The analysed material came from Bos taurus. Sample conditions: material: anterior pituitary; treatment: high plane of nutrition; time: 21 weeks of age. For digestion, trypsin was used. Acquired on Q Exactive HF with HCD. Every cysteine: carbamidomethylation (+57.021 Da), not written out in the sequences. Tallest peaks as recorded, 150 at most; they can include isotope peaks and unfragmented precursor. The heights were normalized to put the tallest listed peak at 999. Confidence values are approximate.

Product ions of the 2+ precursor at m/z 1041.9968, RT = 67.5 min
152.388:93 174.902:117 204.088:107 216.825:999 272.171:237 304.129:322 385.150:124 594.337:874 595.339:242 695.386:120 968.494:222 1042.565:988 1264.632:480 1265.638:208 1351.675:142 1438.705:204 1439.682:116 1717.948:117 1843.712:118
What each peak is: y2+ = 272.17, b3-H2O+ = 385.15, y5+ = 594.34, y5+ M+1 = 595.34, y6+ = 695.39, y8+ = 968.49, y11+ = 1264.63, y11+ M+1 = 1265.64, y12+ = 1351.68, y13+ = 1438.71
Candidate sequences:
- EWSLESSPAQSWTPPQPR [0.90]
Modified residues: none
Molecular formula: C93H135N25O30
Explained intensity: 49%
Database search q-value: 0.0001
Residues the ladder does not order: E1-E5, P8-Q10, S11-W12, P14-Q16, P17-R18